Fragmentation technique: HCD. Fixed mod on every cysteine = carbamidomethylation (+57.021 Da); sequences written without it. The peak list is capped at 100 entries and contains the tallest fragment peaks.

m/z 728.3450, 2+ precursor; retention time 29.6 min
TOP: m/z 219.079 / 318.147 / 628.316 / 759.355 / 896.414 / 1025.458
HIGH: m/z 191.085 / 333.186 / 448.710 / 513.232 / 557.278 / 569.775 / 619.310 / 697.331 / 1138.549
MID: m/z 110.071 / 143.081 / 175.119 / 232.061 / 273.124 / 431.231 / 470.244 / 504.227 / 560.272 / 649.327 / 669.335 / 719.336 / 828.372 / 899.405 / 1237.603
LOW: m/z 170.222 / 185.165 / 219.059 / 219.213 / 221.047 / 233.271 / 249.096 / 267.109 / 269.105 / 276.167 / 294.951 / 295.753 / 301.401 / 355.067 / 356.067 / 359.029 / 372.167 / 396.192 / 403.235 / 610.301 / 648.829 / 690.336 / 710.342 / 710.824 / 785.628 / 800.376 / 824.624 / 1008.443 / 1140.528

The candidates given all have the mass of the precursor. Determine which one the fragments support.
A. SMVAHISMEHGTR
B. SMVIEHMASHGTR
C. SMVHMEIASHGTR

B. Matched b and y fragment ions: 10 for A, 22 for B and 14 for C.

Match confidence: 99%
Fragment annotation: y(8) = 896.41, b(2) = 219.08, y(9) = 1025.46, b(3) = 318.15, y(7) = 759.36, y(6) = 628.32, y(8)(2+) = 448.71, y(10) = 1138.55, y(10)(2+) = 569.78, y(11)(2+) = 619.31, a(2) = 191.09, y(5) = 557.28, b(6) = 697.33, y(9)(2+) = 513.23, y(3) = 333.19, b(4) = 431.23, b(7) = 828.37, y(4) = 470.24, y(1) = 175.12, y(11) = 1237.60, b(5) = 560.27, precursor-18(2+) = 719.34, y(9)-18(2+) = 504.23, imm(H) = 110.07, a(6) = 669.34, b(8) = 899.41, y(6)-18 = 610.30, a(7) = 800.38, a(4) = 403.24, int. EH = 267.11, int. HM = 269.11, y(2) = 276.17, int. EH-18 = 249.10